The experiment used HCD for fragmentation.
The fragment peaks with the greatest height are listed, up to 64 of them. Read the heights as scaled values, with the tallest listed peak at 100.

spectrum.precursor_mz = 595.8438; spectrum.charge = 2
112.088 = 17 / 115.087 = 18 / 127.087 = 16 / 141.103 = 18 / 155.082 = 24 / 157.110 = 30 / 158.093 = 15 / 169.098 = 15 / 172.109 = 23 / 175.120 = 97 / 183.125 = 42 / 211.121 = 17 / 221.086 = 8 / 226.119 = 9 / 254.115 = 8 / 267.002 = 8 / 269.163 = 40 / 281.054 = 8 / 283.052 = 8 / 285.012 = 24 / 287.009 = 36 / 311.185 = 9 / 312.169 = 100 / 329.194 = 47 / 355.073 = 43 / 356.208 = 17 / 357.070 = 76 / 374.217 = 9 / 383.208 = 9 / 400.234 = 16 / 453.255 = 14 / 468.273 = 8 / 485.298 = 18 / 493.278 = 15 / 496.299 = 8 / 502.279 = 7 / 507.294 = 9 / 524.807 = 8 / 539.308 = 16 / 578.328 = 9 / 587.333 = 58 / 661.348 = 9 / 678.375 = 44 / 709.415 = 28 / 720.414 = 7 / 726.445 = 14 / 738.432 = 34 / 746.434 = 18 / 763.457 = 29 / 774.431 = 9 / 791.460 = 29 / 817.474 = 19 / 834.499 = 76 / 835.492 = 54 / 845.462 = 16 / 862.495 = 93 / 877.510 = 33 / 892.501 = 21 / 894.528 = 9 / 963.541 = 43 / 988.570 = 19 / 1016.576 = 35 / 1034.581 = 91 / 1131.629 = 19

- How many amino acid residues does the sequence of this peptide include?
  A total of 13 residues.

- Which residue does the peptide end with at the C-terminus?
  That is arginine (R).

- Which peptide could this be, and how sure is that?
  RAAGPPAGLAPGR, 0.99

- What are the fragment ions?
  imm R-NH3 112.088
internal GP-CO 127.087
internal PA-CO 141.103
internal GP 155.082
y1-H2O 157.110
y1-NH3 158.093
internal PA 169.098
y1 175.120
b2-NH3 211.121
internal AGP 226.119
y3-H2O 311.185
y3-NH3 312.169
y3 329.194
b4 356.208
y4-NH3 383.208
y4 400.234
b5 453.255
y5-NH3 496.299
internal PPAGLA 507.294
p-NH3++ 587.333
b8-NH3 661.348
b8 678.375
y8 738.432
b9-NH3 774.431
b9 791.460
a10 834.499
y9 835.492
b10-NH3 845.462
b10 862.495
y10 892.501
y11 963.541
b12 1016.576
y12 1034.581